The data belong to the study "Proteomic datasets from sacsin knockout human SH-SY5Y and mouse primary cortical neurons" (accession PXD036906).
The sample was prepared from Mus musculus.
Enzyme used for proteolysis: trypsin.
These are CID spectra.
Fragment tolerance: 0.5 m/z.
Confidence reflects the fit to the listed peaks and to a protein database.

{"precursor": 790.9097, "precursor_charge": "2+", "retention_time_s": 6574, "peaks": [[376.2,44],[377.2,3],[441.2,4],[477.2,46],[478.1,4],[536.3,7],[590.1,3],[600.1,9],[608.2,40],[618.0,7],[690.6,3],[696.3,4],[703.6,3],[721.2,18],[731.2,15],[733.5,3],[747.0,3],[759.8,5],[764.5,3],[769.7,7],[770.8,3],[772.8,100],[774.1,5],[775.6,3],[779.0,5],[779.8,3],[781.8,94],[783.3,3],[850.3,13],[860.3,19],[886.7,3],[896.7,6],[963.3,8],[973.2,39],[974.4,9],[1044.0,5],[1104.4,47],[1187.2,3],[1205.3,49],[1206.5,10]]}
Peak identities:
  376.2 y1 +K(+229.16)
  477.2 y2 +T
  608.2 y3 +M
  721.2 y4 +I
  850.3 y5 +E
  963.3 y6 +L
  618.0 b5
  731.2 b6 +L
  860.3 b7 +E
  973.2 b8 +I
  1104.4 b9 +M
  1205.3 b10 +T
  600.1 b5-H2O
  1187.2 b10-H2O
  781.8 p-H2O^2+
  377.2 y1 M+1
  478.1 y2 M+1
  974.4 b8 M+1
  1206.5 b10 M+1
Shortlist:
1) (+42.01)-MEDSLLEIMTK(+229.16) 99%
Mods: acetylation on the N-terminus and a TMT 6/10/11-plex tag on K11
Chemical formula: C65[13C]4H118N13[15N]O23S2
Theoretical neutral mass: 1579.8040 Da
Bonds covered: 6 of 10
Source protein: Coiled-coil domain-containing protein 184 (Ccdc184, Q8BMK5)
Taxon: Mus musculus
Residues the ladder does not order: M1-L5